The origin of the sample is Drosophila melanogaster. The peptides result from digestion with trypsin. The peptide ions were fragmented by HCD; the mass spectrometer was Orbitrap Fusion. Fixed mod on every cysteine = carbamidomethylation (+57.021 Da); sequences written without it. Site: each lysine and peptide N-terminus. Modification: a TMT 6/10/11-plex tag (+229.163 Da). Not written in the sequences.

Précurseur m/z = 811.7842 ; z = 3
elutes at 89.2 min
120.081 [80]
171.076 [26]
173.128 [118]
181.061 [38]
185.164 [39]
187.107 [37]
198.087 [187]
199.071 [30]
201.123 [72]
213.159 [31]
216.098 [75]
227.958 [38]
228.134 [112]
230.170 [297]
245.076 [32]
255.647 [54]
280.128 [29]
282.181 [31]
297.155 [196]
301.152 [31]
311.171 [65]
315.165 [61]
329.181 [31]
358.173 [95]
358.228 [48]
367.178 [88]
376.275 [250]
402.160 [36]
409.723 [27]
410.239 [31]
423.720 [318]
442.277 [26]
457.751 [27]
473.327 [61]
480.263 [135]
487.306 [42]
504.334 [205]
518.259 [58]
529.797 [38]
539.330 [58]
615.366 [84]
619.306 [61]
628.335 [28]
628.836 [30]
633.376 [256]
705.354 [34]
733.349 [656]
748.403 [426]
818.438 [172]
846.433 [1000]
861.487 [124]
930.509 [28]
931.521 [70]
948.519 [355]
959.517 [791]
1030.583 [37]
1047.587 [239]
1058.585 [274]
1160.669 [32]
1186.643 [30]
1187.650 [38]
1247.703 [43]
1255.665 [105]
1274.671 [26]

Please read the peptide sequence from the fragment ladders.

The precursor sits at m/z 811.7842 with charge 3+, so the neutral mass is 2432.331 Da.

y ions read from the C-terminal end; the starting point is water plus a proton (19.018):
y1 376.275: +357.257 = K(+229.16)
y2 504.334: +128.059 = Q
y3 633.376: +129.042 = E
y4 748.403: +115.027 = D
y5 861.487: +113.084 = L/I
y6 948.519: +87.032 = S
y7 1047.587: +99.068 = V
y8 1160.669: +113.082 = L/I
y9 1247.703: +87.034 = S
Last y ion to whole peptide (MH+): 1185.64 = an unassigned stretch

Take a proton (1.007) as the start and read the b series from the N-terminus:
b1 358.228: +357.221 = Q with the terminal +229.16
b2 518.259: +160.031 = C(+57.02)
b3 619.306: +101.047 = T
b4 733.349: +114.043 = N
b5 846.433: +113.084 = L/I
b6 959.517: +113.084 = L/I
b7 1058.585: +99.068 = V
b8 1186.643: +128.058 = Q

Matched peptide: QCTNLIVQSIVSIDEQK. Calculated mass: 2432.335 Da. The steps do not tell L from I, so the letters chosen there are not shown by the ladders.

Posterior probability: 0.99
Matched peaks: 173.128: internal SI-CO | 185.164: internal IV-CO | 187.107: internal VS | 198.087: internal TN-H2O | 201.123: internal SI | 213.159: internal IV | 216.098: internal TN | 228.134: internal NL | 230.170: whole tag | 245.076: internal DE | 297.155: internal VQS-H2O | 311.171: internal TNL-H2O | 315.165: internal VQS | 329.181: internal TNL | 358.228: b(1) | 376.275: y(1) | 487.306: y(2)-NH3 | 504.334: y(2) | 518.259: b(2) | 615.366: y(3)-H2O | 619.306: b(3) | 633.376: y(3) | 705.354: a(4) | 733.349: b(4) | 748.403: y(4) | 818.438: a(5) | 846.433: b(5) | 861.487: y(5) | 930.509: y(6)-H2O | 931.521: a(6) | 948.519: y(6) | 959.517: b(6) | 1030.583: a(7) | 1047.587: y(7) | 1058.585: b(7) | 1160.669: y(8) | 1186.643: b(8) | 1187.650: b(8) iso1 | 1247.703: y(9) | 1255.665: b(9)-H2O